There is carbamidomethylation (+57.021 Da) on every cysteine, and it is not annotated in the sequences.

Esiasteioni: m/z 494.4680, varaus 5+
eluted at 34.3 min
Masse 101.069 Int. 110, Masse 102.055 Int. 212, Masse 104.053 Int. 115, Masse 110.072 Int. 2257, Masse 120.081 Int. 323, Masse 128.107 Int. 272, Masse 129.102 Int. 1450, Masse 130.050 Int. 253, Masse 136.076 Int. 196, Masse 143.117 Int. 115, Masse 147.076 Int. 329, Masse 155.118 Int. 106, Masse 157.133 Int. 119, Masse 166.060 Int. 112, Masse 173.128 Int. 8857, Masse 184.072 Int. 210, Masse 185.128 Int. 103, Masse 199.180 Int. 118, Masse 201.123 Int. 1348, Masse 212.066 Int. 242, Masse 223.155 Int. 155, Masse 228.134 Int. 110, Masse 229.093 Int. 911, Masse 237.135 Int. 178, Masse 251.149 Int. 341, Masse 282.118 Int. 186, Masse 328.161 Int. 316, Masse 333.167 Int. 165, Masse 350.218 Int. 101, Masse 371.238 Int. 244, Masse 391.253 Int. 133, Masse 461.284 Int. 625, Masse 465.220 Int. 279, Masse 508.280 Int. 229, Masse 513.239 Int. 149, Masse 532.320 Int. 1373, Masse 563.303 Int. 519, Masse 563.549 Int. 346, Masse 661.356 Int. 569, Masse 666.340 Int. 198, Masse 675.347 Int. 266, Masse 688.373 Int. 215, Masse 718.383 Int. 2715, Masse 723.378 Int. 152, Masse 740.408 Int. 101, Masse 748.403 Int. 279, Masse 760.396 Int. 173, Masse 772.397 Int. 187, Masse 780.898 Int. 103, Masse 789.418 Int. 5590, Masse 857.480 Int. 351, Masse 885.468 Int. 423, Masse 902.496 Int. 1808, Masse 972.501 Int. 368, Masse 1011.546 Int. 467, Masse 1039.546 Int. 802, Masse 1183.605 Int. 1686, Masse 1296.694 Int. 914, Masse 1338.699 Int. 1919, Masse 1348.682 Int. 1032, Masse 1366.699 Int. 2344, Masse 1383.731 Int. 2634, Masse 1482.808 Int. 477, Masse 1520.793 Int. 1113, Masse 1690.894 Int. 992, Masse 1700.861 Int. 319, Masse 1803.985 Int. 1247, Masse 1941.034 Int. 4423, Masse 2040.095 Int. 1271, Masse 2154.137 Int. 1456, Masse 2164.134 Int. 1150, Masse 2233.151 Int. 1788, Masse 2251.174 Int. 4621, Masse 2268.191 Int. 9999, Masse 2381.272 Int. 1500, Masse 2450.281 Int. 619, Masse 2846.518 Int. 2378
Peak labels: y(1)-H2O = 102.055, immonium H = 110.072, int IA-CO = 157.133, a(2) = 173.128, int IA = 185.128, b(2) = 201.123, int HL-CO = 223.155, int LN = 228.134, int NN = 229.093, int VH = 237.135, int HL = 251.149, int GHS = 282.118, int NNV = 328.161, b(6)(2+) = 333.167, int VHL = 350.218, y(4) = 461.284, int NNVH = 465.220, y(5) = 532.320, y(6) = 661.356, y(7) = 718.383, b(7)-H2O = 760.396, y(8)-NH3 = 772.397, y(16)-NH3(2+) = 780.898, y(8) = 789.418, y(9)-NH3 = 885.468, y(9) = 902.496, y(20)-H2O(2+) = 1011.546, y(10) = 1039.546, y(12) = 1183.605, y(13) = 1296.694, y(14)-NH3 = 1366.699, y(14) = 1383.731, y(15) = 1520.793, y(17) = 1690.894, y(18) = 1803.985, y(19) = 1941.034, y(20) = 2040.095, y(21) = 2154.137, y(22)-NH3 = 2251.174, y(22) = 2268.191, y(23) = 2381.272
Likeliest peptide: SLNNVHLIGHSLGSHIAGEAGKRT, almost certain
PTMs: none
Precursor mass error: -0.3 ppm
Intensity explained: 79%
Cleavages seen: 18 of 23
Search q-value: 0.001
Protein match: Pancreatic triacylglycerol lipase (Pnlip, Q6P8U6)

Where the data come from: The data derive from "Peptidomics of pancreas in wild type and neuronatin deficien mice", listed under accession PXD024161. The sample originates from Mus musculus. Recorded for this sample: material: pancreas; extract: peptides, guanidine HCl extraction and solid phase extraction, reduced and alkylated. Digestion protocol: none (no protease). Acquisition instrument: Q Exactive.